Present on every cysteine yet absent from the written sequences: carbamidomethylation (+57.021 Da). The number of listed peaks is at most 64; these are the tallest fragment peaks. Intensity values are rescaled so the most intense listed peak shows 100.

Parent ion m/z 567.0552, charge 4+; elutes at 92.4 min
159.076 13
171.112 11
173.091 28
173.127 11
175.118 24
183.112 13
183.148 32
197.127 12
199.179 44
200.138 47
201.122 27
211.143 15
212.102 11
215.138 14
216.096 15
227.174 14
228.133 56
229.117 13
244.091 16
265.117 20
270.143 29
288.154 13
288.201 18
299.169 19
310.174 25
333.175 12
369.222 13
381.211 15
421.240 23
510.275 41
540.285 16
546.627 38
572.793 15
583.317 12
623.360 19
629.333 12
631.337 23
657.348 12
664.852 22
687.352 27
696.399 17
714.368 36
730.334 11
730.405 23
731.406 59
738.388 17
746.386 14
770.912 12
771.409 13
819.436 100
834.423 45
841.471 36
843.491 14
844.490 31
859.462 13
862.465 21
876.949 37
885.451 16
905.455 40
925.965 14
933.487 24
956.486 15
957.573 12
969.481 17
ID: ATGGIIDPINSHRVPNEIAYK, probability 99%
PTMs: none | Chemical formula: C100H161N29O31 | Theoretical neutral mass: 2264.1913 Da | Precursor mass error: +0.2 ppm | Matched intensity: 33% | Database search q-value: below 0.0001 | Source protein: Plectin b (LOC115567390, A0A671WSJ2) | Residues: 2856-2876 | Protein's organism: Sparus aurata | Measured neutral mass: 2264.192 Da
Interpreted peaks: 310.17 is y2, 381.21 is y3, 834.42 is y7, 657.35 is y11^2, 714.37 is y12^2, 770.91 is y13^2, 819.44 is y14^2, 546.63 is y14^3, 876.95 is y15^2, 173.09 is b2, 510.28 is b15^3, 212.10 is b3-18, 216.10 is int(TGG), 228.13 is int(GGI), 771.41 is y13^2+i
Likely interfering peptide: SSLINAVIGEK [z=2] - 288.15 is b3, 333.18 is y3, 730.41 is y7, 843.49 is y8

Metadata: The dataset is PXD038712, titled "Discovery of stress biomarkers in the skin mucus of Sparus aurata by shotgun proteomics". Material from Sparus aurata was analysed. Experimental condition: material: skin mucus; treatment: hypoxia. enzyme=trypsin. The instrument in this experiment was Q Exactive.